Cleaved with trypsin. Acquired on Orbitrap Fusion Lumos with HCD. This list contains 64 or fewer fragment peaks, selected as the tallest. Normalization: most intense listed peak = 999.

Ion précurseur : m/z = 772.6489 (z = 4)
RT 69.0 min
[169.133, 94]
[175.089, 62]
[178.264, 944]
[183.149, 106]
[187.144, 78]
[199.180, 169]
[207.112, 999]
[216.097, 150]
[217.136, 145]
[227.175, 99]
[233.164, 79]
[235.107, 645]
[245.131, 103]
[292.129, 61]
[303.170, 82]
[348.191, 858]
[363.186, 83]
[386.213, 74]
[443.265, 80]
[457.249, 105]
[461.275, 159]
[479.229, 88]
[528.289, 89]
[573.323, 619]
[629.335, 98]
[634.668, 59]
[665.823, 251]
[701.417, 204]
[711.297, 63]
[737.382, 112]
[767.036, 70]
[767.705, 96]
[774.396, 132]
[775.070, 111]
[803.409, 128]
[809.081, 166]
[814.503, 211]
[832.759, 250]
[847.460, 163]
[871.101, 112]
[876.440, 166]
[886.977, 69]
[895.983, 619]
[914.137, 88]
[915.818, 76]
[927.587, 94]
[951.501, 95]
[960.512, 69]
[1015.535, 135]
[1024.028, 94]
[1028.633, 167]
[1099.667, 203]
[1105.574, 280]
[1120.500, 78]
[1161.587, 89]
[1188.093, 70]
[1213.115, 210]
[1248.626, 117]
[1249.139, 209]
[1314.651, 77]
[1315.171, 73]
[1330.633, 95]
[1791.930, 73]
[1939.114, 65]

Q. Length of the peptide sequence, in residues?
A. Peptide length = 27 residues.

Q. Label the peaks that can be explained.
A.
mz,ion
199.180,internal-LL-CO
207.112,a2
216.097,internal-SQ
217.136,internal-LM-CO
227.175,internal-LL
235.107,b2
245.131,internal-LM
292.129,internal-QY
348.191,b3
363.186,y3
443.265,b4-H2O
461.275,b4
573.323,y5
701.417,y6
737.382,y19+++
809.081,y21+++
814.503,y7
832.759,y22+++
847.460,y15++
876.440,y23+++
886.977,y16-H2O++
895.983,y16++
914.137,y24+++
927.587,y8
951.501,y17-NH3++
1015.535,y18-NH3++
1028.633,y9
1099.667,y10
1105.574,y19++
1213.115,y21++
1248.626,y22++

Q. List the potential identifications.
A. SFLLMASQYQQPHENDVATLLKPISEK
Assignment confidence: 0.99

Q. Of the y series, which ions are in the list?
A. y3, y5, y6, y7, y8, y9, y10, y15, y16, y19, y21, y22, y23 and y24.